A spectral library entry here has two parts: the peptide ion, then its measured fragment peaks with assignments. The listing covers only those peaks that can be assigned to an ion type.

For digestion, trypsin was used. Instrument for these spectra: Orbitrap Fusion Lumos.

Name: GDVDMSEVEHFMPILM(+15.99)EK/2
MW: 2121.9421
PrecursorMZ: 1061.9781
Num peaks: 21
104.05 13 M immonium
110.07 16 H immonium
129.10 28 y1-H2O
130.09 17 y1-NH3
147.11 30 y1
173.05 17 b2
258.14 45 y2-H2O
276.15 28 y2
359.19 70 y3-CH4SO
387.15 59 b4
414.18 34 internal EHF
423.19 33 y3
471.26 19 internal PILM(+15.99)
472.28 63 y4-CH4SO
536.27 26 y4
682.41 100 y6-CH4SO
746.41 85 y6
1097.58 34 y9-CH4SO
1099.42 34 b10
1246.51 65 b11
1377.55 36 b12
Confidence: very strong

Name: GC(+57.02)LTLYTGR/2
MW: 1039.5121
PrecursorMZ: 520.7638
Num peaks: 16
133.04 2 C(cam) immonium
136.08 3 Y immonium
158.09 4 y1-NH3
175.12 11 y1
190.06 11 a2
218.06 48 b2
232.14 4 y2
316.16 3 y3-NH3
331.14 7 b3
414.18 5 b4-H2O
432.19 4 b4
496.25 50 y4
609.33 44 y5
710.38 100 y6
805.46 8 y7-H2O
823.47 79 y7
Confidence: very strong

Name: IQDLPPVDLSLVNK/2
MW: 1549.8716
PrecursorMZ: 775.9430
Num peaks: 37
101.07 1 Q immonium
129.10 3 y1-H2O
147.11 2 y1
169.13 3 internal PV-CO
183.15 2 internal LP-CO
197.13 7 internal PV
201.12 1 internal LS
211.14 2 internal LP
225.12 7 b2-NH3
242.15 20 b2
244.09 17 internal QD
261.15 6 y2
294.18 5 internal PPV
312.15 3 internal PVD
329.18 2 a3
339.17 2 b3-H2O
340.15 5 b3-NH3
357.18 79 b3
360.22 2 y3
409.21 14 internal PPVD
425.24 2 internal PVDL
442.26 7 a4
454.23 3 internal QDLP
470.26 2 b4
473.31 1 y4
492.78 1 y9²⁺
522.29 8 internal PPVDL
542.33 2 y5-H2O
560.34 4 y5
609.32 5 internal PPVDLS
625.35 2 internal PVDLSL
673.42 6 y6
788.45 5 y7
984.57 12 y9
1064.61 8 y10-NH3
1081.62 100 y10
1309.74 8 y12
Confidence: very strong

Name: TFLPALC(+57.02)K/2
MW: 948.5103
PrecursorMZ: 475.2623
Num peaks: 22
120.08 7 F immonium
129.10 4 y1-H2O
130.09 1 y1-NH3
133.04 1 C(cam) immonium
141.10 2 internal PA-CO
147.11 3 y1
169.10 7 internal PA
221.13 100 a2
249.12 47 b2
274.12 3 internal LC(+57.02)
282.18 11 internal LPA
289.13 3 y2-H2O
290.12 2 y2-NH3
307.14 31 y2
351.20 3 y6²⁺
362.21 2 b3
395.27 1 internal LPAL
420.23 16 y3
442.21 9 internal PALC(+57.02)
491.26 10 y4
588.32 86 y5
701.40 26 y6
Confidence: very strong

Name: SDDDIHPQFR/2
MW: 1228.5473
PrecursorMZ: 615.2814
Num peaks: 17
110.07 95 H immonium
120.08 12 F immonium
175.07 4 a2
175.12 6 y1
203.07 11 b2
318.09 8 b3
322.19 10 y2
433.12 23 b4
450.25 7 y3
530.27 7 y4-NH3
547.30 100 y4
655.27 6 a6
683.26 6 b6
684.36 51 y5
797.44 10 y6
912.46 3 y7
1027.49 9 y8
Confidence: very strong